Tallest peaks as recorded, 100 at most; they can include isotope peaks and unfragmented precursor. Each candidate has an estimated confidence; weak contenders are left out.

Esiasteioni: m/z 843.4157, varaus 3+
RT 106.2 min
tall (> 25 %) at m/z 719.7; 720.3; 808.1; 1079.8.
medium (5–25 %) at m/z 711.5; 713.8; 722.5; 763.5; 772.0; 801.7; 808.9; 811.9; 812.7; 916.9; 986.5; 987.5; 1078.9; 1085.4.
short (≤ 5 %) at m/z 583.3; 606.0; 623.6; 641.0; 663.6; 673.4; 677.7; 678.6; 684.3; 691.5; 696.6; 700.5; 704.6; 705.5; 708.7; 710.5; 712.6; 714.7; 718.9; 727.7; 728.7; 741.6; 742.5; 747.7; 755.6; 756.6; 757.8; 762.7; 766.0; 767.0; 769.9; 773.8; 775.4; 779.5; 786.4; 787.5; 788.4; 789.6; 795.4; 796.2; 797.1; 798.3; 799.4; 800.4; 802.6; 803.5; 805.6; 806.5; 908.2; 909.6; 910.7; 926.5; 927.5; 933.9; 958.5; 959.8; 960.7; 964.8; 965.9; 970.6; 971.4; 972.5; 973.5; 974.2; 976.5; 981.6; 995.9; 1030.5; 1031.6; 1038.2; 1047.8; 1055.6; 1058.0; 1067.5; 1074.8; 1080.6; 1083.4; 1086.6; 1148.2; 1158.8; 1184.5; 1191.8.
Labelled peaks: y(5) at 583.3, y(8) +FQQ at 986.5, y(9) +V at 1085.4, y(14) 2+ at 801.7, b(9) at 926.5, b(14)-H2O 2+ or b(14)-NH3 2+ at 713.8, b(9) iso1 at 927.5, y(8) iso1 at 987.5, y(9) iso1 at 1086.6
Candidate peptides:
- AGHVGNLNYPSFSVVFQQYGESK [probable, 90%]
Modifications: none | Chemical formula: C115H166N30O35 | Mass error: +4.8 ppm | Explained intensity: 12% | Bonds covered: 4 of 22 | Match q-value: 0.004 | Measured neutral mass: 2527.225 Da | Order not shown by the fragments: A1-Y9, P10-V14, F16-Q18, Y19-K23

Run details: The sample comes from Arabidopsis thaliana. Cleavage enzyme: trypsin. Spectra from LTQ Orbitrap Velos, fragmentation method CID. The fragment scans are low resolution (about ±0.5 m/z).